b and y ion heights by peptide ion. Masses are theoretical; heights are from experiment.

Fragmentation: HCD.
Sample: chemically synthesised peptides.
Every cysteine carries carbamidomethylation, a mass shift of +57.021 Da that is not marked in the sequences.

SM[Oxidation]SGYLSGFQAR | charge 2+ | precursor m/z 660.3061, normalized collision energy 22
<pre>
* 175.1190 | 7 <y1>
* 235.0747 | 75 <b2>
* 246.1561 | 11 <y2>
* 322.1067 | 18 <b3>
* 374.2146 | 14 <y3>
* 379.1282 | 11 <b4>
* 521.2831 | 7 <y4>
* 542.1915 | 29 <b5>
* 578.3045 | 46 <y5>
* 616.7900 | 7 <y11^2>
* 655.2756 | 25 <b6>
* 665.3365 | 100 <y6>
* 742.3076 | 7 <b7>
* 778.4206 | 57 <y7>
* 941.4839 | 14 <y8>
* 998.5054 | 18 <y9>
* 1085.5375 | 64 <y10>
</pre>

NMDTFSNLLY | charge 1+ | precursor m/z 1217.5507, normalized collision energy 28
<pre>
* 246.0907 | 12 <b2>
* 295.1652 | 3 <y2>
* 361.1176 | 9 <b3>
* 462.1653 | 25 <b4>
* 609.2337 | 16 <b5>
* 696.2657 | 16 <b6>
* 810.3087 | 17 <b7>
* 923.3928 | 100 <b8>
* 1036.4768 | 18 <b9>
</pre>

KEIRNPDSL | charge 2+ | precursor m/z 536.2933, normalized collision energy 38
<pre>
* 132.1019 | 23 <y1>
* 219.1339 | 27 <y2>
* 258.1448 | 4 <b2>
* 321.1901 | 3 <b5^2>
* 369.7165 | 4 <b6^2>
* 371.2289 | 5 <b3>
* 427.2299 | 27 <b7^2>
* 431.2137 | 13 <y4>
* 470.7460 | 11 <b8^2>
* 527.3300 | 6 <b4>
* 545.2566 | 3 <y5>
* 641.3729 | 29 <b5>
* 701.3577 | 31 <y6>
* 814.4418 | 80 <y7>
* 853.4526 | 41 <b7>
* 940.4847 | 8 <b8>
* 943.4843 | 100 <y8>
</pre>

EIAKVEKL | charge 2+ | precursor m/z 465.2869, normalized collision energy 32
<pre>
* 132.1019 | 53 <y1>
* 243.1339 | 30 <b2>
* 260.1969 | 51 <y2>
* 314.1711 | 7 <b3>
* 344.2236 | 19 <y6^2>
* 389.2395 | 22 <y3>
* 399.7396 | 41 <b7^2>
* 400.7657 | 11 <y7^2>
* 488.3079 | 29 <y4>
* 541.3344 | 21 <b5>
* 616.4028 | 29 <y5>
* 687.4399 | 100 <y6>
* 798.4720 | 19 <b7>
</pre>

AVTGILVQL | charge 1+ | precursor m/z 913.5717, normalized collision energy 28
<pre>
* 171.1128 | 3 <b2>
* 260.1605 | 18 <y2>
* 272.1605 | 17 <b3>
* 329.1819 | 22 <b4>
* 359.2289 | 8 <y3>
* 442.2660 | 70 <b5>
* 472.3130 | 8 <y4>
* 555.3501 | 100 <b6>
* 585.3970 | 1 <y5>
* 642.4185 | 1 <y6>
* 654.4185 | 42 <b7>
* 743.4662 | 3 <y7>
* 782.4771 | 9 <b8>
</pre>

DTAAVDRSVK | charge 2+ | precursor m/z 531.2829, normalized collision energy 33
<pre>
* 217.0819 | 30 <b2>
* 288.1190 | 38 <b3>
* 302.6743 | 3 <y5^2>
* 352.2085 | 12 <y6^2>
* 359.1561 | 39 <b4>
* 387.7271 | 26 <y7^2>
* 423.2456 | 42 <y8^2>
* 473.7694 | 10 <y9^2>
* 489.3144 | 42 <y4>
* 604.3413 | 96 <y5>
* 703.4097 | 100 <y6>
* 774.4468 | 80 <y7>
* 845.4839 | 70 <y8>
</pre>

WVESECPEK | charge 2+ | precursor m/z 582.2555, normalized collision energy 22
<pre>
* 147.1128 | 3 <y1>
* 286.1550 | 34 <b2>
* 373.2082 | 8 <y3>
* 415.1976 | 8 <b3>
* 533.2388 | 7 <y4>
* 631.2722 | 1 <b5>
* 662.2814 | 4 <y5>
* 749.3134 | 20 <y6>
* 878.3560 | 100 <y7>
* 977.4244 | 15 <y8>
</pre>

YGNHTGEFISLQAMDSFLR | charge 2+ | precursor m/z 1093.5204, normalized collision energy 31
<pre>
* 175.1190 | 24 <y1>
* 435.2714 | 10 <y3>
* 472.1939 | 34 <b4>
* 522.3035 | 89 <y4>
* 573.2416 | 45 <b5>
* 630.2631 | 11 <b6>
* 637.3304 | 14 <y5>
* 759.3057 | 28 <b7>
* 768.3709 | 15 <y6>
* 839.4080 | 30 <y7>
* 906.3741 | 31 <b8>
* 926.4565 | 21 <y16^2>
* 967.4666 | 28 <y8>
* 1019.4581 | 25 <b9>
* 1080.5507 | 21 <y9>
* 1106.4901 | 10 <b10>
* 1167.5826 | 100 <y10>
* 1280.6667 | 51 <y11>
* 1418.6699 | 6 <b13>
* 1427.7351 | 48 <y12>
* 1556.7777 | 13 <y13>
* 1613.7992 | 79 <y14>
* 1664.7373 | 7 <b15>
* 1714.8469 | 48 <y15>
</pre>

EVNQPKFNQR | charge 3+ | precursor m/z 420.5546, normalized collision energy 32
<pre>
* 175.1190 | 19 <y1>
* 209.1139 | 1 <y3^2>
* 229.1183 | 1 <b2>
* 303.1775 | 11 <y2>
* 346.6956 | 13 <y5^2>
* 395.2219 | 57 <y6^2>
* 417.2205 | 30 <y3>
* 516.2727 | 10 <y8^2>
* 564.2889 | 100 <y4>
* 565.8069 | 2 <y9^2>
* 692.3839 | 39 <y5>
* 789.4366 | 68 <y6>
</pre>

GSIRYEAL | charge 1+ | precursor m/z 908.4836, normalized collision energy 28
<pre>
* 258.1448 | 5 <b3>
* 414.2459 | 84 <b4>
* 495.2449 | 7 <y4>
* 577.3093 | 16 <b5>
* 651.3461 | 10 <y5>
* 706.3519 | 100 <b6>
* 764.4301 | 12 <y6>
* 777.3890 | 33 <b7>
</pre>

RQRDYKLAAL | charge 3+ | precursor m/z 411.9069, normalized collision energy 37
<pre>
* 132.1019 | 56 <y1>
* 203.1390 | 16 <y2>
* 221.1377 | 6 <b3^2>
* 278.6512 | 82 <b4^2>
* 285.1670 | 6 <b2>
* 360.1828 | 15 <b5^2>
* 424.2303 | 100 <b6^2>
* 441.2681 | 4 <b3>
* 480.7723 | 20 <b7^2>
* 516.2909 | 21 <b8^2>
* 551.8094 | 7 <b9^2>
* 556.2950 | 7 <b4>
* 719.3583 | 30 <b5>
* 847.4533 | 5 <b6>
</pre>

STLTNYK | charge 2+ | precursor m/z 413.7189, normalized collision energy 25
<pre>
* 147.1128 | 8 <y1>
* 189.0870 | 33 <b2>
* 310.1761 | 7 <y2>
* 319.6790 | 5 <y5^2>
* 370.2029 | 4 <y6^2>
* 424.2191 | 8 <y3>
* 525.2667 | 49 <y4>
* 638.3508 | 100 <y5>
* 739.3985 | 7 <y6>
</pre>

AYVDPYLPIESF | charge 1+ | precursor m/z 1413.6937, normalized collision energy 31
<pre>
* 166.0863 | 13 <y1>
* 235.1077 | 22 <b2>
* 253.1183 | 6 <y2>
* 334.1761 | 6 <b3>
* 382.1609 | 12 <y3>
* 449.2031 | 21 <b4>
* 546.2559 | 17 <b5>
* 592.2977 | 100 <y5>
* 705.3818 | 24 <y6>
* 709.3192 | 31 <b6>
* 822.4033 | 51 <b7>
* 919.4560 | 4 <b8>
* 965.4979 | 7 <y8>
</pre>